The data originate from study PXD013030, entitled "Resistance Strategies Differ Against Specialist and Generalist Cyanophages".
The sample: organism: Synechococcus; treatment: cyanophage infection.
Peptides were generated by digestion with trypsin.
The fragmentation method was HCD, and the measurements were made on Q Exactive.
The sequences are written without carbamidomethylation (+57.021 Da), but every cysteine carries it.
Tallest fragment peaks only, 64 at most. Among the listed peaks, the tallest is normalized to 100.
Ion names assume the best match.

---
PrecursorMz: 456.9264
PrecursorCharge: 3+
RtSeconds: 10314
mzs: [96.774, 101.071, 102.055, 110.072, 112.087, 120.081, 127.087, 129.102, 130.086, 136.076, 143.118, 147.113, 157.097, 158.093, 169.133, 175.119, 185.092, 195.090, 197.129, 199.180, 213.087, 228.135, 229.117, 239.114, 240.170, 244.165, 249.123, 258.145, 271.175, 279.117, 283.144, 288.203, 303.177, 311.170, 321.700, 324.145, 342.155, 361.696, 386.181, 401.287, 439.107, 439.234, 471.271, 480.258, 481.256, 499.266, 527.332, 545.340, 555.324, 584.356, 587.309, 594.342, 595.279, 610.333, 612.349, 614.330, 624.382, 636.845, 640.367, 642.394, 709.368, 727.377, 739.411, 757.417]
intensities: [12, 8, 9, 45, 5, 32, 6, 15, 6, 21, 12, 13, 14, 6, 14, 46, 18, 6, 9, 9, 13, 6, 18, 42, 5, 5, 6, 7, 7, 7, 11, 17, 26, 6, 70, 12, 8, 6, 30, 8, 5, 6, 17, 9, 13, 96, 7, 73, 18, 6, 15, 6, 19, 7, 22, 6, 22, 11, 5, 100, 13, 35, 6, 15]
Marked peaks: {"y1": 175.119, "y2": 288.203, "y3": 401.287, "y5": 545.340, "y6": 642.394, "y6²⁺": 321.700, "y7": 757.417, "b2": 239.114, "b3": 386.181, "b4": 499.266, "b5": 612.349, "b6": 727.377, "y1-NH3": 158.093, "y2-NH3": 271.175, "y5-H2O": 527.332, "y6-H2O": 624.382, "y7-H2O": 739.411, "b4-H2O": 481.256, "b5-H2O": 594.342, "b6-H2O": 709.368, "a4": 471.271, "a5": 584.356, "int. PS-CO": 157.097, "int. PS": 185.092, "int. DP": 213.087, "int. ID": 229.117, "int. TF": 249.123, "int. SGI": 258.145, "imm H": 110.072, "imm R-NH3": 112.087, "imm F": 120.081}
Call: HTFLIDPSGILR
Probability: 99%
Modified residues: none; Elemental formula: C63H101N17O17; Precursor error: +0.9 ppm; Share of listed intensity explained: 71%; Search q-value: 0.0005; Observed mass: 1367.757 Da; Stretches of unproven order: H1-T2, S8-G9